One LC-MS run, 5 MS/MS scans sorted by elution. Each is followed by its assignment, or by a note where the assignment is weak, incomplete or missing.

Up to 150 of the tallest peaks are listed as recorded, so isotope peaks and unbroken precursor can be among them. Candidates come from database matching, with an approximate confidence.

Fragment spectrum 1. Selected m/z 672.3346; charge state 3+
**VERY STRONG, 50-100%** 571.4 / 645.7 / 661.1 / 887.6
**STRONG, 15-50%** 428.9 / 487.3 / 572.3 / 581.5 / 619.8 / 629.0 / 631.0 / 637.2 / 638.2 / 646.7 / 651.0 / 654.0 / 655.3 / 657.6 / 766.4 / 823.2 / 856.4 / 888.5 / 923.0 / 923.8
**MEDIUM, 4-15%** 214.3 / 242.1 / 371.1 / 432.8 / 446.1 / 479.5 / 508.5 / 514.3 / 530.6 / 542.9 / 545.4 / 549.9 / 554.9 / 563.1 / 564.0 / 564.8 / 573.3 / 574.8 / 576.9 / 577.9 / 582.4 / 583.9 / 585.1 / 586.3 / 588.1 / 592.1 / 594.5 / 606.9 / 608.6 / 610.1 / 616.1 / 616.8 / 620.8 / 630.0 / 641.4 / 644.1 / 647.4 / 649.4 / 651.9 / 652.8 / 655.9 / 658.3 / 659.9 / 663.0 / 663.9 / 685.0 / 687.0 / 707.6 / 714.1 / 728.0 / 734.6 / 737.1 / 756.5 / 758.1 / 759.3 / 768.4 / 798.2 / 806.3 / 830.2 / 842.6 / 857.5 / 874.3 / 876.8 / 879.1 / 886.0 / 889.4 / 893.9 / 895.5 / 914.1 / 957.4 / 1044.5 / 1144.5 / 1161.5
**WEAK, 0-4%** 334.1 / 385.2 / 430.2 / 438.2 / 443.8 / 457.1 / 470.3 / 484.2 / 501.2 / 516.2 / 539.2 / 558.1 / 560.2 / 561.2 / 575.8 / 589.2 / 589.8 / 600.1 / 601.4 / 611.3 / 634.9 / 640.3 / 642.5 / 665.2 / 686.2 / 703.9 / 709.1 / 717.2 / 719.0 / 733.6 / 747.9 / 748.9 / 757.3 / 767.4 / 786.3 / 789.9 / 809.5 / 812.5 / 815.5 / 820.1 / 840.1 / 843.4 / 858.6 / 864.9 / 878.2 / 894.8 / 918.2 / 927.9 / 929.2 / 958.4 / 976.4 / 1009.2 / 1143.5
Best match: [Carbamidomethyl]-IAELC[Carbamidomethyl]DDPKERDDILR - moderate, 80%
Fragment annotation:
1044.5  y8
571.4  y9^2
629.0  y10^2
766.4  y12^2
823.2  y13^2
887.6  y14^2
923.0  y15^2
242.1  b2
371.1  b3
759.3  b6
874.3  b7
619.8  y10-18^2
856.4  b7-18
857.5  b7-18 13C

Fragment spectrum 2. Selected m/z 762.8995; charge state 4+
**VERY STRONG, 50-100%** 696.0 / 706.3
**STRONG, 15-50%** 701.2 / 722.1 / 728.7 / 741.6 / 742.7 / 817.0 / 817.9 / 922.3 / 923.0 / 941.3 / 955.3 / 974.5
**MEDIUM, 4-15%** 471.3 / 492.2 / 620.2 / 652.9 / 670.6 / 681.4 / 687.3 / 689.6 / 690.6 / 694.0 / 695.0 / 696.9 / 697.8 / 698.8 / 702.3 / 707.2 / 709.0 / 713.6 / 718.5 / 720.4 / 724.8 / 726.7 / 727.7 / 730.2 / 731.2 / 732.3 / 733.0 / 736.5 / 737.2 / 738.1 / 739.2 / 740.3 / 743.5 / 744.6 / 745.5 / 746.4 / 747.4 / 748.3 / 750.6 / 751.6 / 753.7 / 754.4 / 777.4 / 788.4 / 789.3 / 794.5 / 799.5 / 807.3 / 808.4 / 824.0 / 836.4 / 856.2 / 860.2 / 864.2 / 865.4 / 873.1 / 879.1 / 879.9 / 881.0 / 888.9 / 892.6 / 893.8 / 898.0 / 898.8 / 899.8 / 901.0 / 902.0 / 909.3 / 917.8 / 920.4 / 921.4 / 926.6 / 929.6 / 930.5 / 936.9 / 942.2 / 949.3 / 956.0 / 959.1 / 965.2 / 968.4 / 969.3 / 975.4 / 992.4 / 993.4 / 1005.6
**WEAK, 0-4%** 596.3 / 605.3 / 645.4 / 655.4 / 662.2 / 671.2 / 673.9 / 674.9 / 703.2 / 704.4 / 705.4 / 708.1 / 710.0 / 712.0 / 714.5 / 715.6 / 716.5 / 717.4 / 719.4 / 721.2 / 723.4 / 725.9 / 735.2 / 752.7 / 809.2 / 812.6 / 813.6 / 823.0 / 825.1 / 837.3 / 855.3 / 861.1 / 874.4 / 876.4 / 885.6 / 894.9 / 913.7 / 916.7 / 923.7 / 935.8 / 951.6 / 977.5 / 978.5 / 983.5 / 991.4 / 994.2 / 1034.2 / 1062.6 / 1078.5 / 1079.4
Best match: unassigned

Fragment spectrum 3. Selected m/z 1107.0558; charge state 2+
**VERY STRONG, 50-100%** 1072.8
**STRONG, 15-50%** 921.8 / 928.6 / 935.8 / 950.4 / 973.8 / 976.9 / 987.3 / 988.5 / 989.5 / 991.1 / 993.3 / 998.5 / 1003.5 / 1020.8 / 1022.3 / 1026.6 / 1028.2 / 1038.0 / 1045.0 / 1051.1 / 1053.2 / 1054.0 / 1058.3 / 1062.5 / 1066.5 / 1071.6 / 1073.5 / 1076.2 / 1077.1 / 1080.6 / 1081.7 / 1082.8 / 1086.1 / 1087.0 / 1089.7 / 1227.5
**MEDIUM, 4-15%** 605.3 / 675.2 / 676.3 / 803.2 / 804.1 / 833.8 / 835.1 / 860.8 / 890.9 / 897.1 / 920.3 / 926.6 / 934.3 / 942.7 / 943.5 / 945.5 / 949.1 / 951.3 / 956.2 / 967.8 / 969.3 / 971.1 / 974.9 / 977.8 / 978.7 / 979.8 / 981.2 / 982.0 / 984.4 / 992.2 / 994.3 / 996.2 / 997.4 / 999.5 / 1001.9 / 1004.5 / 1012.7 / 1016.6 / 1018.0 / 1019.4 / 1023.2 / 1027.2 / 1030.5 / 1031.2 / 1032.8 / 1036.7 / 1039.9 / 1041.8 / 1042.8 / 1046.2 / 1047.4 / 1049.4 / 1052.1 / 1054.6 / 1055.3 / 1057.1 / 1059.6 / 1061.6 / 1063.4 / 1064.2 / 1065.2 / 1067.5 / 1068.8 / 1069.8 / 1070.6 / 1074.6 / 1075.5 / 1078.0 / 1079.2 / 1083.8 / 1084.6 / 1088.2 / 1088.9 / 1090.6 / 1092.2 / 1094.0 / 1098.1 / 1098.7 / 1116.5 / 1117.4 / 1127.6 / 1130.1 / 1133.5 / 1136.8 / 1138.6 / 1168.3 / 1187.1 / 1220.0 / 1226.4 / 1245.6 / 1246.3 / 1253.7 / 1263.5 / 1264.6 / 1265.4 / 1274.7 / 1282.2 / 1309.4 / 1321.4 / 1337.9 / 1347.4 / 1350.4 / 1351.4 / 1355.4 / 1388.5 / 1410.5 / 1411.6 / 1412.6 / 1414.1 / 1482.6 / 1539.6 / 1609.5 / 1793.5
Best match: [Carbamidomethyl]-C[Carbamidomethyl]VEQTGAFFEPTLAALFVR - very low, 35%
Fragment annotation:
605.3  y5
987.3  y9
1116.5  y10
1263.5  y11
998.5  y18^2
675.2  b5
803.2  b7
950.4  b8
1226.4  b10
804.1  b7 13C
951.3  b8 13C
1264.6  y11 13C

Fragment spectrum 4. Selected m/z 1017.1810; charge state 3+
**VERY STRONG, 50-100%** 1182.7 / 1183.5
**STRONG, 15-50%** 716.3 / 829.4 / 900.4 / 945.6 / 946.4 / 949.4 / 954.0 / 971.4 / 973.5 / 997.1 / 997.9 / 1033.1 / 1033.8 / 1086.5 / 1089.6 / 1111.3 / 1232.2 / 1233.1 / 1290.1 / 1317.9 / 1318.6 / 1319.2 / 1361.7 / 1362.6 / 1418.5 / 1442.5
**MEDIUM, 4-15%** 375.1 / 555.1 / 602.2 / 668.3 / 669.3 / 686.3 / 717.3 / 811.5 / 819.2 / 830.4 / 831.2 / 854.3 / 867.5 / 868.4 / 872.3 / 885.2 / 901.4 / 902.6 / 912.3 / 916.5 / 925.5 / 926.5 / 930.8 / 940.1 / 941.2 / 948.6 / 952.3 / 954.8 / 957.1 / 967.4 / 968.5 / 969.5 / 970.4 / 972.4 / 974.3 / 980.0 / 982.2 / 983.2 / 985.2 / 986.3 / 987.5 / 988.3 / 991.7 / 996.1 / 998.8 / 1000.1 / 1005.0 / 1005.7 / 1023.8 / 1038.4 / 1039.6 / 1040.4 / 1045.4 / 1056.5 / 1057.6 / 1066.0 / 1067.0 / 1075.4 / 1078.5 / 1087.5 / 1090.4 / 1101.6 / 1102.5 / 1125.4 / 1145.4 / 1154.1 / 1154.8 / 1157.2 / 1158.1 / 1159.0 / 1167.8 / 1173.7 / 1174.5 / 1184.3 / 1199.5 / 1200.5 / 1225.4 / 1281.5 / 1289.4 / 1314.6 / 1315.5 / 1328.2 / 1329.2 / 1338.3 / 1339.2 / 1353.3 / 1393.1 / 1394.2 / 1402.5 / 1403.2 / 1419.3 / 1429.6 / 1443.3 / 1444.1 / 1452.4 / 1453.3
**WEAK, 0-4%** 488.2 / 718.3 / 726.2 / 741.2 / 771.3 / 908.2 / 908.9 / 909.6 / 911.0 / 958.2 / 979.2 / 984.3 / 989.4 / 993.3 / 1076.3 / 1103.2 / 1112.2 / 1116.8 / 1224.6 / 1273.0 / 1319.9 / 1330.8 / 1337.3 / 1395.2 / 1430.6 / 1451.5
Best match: LTLSGDVGELASGDLGLDDLDAALNNLEVK and a sodium ion in place of a proton (+21.982 Da), position not fixed by the fragments - high, 90%
Fragment annotation:
375.1  y3
488.2  y4
602.2  y5
716.3  y6
829.4  y7
900.4  y8
971.4  y9
1086.5  y10
1199.5  y11
1314.6  y12
1429.6  y13
925.5  y17^2
954.0  y18^2
997.9  y19^2
1033.1  y20^2
1089.6  y21^2
1154.1  y22^2
1182.7  y23^2
1232.2  y24^2
1318.6  y26^2
1361.7  y27^2
1418.5  y28^2
686.3  b7
872.3  b9
1056.5  b11
868.4  b18^2
1040.4  b21^2
1111.3  b23^2
1338.3  b27^2
1452.4  b29^2
668.3  b7-18
854.3  b9-18
967.4  b10-18
1038.4  b11-18
973.5  b20-18^2
669.3  b7-18 13C
717.3  y6 13C
830.4  y7 13C
901.4  y8 13C
972.4  y9 13C
1039.6  b11-18 13C
1057.6  b11 13C
1087.5  y10 13C
1315.5  y12 13C
1430.6  y13 13C

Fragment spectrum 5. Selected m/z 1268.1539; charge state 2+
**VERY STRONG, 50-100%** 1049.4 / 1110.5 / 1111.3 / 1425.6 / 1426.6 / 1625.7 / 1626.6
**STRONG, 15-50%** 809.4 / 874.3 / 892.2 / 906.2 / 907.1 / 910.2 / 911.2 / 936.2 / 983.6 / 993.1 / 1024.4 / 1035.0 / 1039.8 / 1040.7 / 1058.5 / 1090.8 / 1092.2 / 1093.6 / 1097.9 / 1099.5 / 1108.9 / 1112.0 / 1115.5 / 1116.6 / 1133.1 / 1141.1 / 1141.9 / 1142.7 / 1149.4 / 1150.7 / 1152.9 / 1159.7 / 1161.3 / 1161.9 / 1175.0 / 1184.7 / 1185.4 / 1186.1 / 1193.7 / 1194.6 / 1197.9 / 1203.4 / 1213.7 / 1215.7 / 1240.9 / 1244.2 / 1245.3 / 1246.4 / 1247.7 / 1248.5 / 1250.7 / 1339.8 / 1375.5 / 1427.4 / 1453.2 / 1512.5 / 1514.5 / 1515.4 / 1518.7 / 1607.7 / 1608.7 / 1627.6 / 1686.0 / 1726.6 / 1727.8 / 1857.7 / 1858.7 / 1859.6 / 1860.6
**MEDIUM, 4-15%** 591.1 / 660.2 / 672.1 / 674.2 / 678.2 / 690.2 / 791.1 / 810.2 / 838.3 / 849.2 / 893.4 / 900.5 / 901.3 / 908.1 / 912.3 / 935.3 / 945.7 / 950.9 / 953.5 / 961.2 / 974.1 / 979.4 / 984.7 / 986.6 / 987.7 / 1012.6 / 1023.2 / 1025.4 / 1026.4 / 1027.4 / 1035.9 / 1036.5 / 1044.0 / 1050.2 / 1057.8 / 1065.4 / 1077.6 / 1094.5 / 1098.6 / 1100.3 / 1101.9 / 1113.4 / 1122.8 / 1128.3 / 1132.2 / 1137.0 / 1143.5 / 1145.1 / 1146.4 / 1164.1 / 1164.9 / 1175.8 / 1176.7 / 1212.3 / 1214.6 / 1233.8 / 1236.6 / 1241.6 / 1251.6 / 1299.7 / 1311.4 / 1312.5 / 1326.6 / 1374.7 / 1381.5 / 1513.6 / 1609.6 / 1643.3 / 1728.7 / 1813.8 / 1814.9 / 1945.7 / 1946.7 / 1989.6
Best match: LTTPTYGDLNHLVSLTMSGITTSL - high, 90%
Fragment annotation:
591.1  y6
678.2  y7
809.4  y8
910.2  y9
1023.2  y10
1858.7  y18
1161.3  y22^2
849.2  b8
1326.6  b12
1425.6  b13
1512.5  b14
1625.7  b15
1726.6  b16
1857.7  b17
1607.7  b15-18
1185.4  a11
1110.5  y11 or y21^2
810.2  y8 13C
911.2  y9 13C
1426.6  b13 13C
1513.6  b14 13C
1626.6  b15 13C
1859.6  y18 13C

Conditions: Proteolysis: trypsin. Fragmentation was done with CID. The fragment scans are low resolution (about ±0.5 m/z).